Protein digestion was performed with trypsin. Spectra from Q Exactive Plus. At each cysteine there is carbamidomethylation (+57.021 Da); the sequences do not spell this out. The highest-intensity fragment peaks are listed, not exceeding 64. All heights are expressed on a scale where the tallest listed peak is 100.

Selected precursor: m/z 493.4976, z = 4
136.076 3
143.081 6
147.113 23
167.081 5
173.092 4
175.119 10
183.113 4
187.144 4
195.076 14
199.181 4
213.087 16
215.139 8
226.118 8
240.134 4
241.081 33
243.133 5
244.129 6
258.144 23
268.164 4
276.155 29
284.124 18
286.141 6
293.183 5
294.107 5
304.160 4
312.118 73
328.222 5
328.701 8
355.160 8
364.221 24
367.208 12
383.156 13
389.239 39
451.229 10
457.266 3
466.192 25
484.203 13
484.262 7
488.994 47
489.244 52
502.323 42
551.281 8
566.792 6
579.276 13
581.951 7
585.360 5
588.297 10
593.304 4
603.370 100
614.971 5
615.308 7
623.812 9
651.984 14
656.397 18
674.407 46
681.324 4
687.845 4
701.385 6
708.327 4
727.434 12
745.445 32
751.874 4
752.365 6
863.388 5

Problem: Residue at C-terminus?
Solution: Arginine, i.e. R.

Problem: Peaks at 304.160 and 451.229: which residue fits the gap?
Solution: The distance between the peaks is 147.069, which fits the residue mass of phenylalanine (F), 147.068.

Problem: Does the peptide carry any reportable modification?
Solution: Modifications to report: none.

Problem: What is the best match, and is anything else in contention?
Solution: QVRPEDNLRPEGEFER [very strong, 99%]

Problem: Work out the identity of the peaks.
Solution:
- y1, 175.119
- y2, 304.160
- y3, 451.229
- y3++, 226.118
- y7, 863.388
- y9++, 566.792
- y10++, 623.812
- y11++, 681.324
- y14+++, 581.951
- y15+++, 614.971
- b3-NH3, 367.208
- b5-NH3, 593.304
- b6-NH3, 708.327
- b12-NH3++, 687.845
- b13-H2O++, 751.874
- b13-NH3++, 752.365
- precursor-H2O++++, 488.994
- precursor-NH3++++, 489.244
- int PEG, 284.124
- y15+++ isotope, 615.308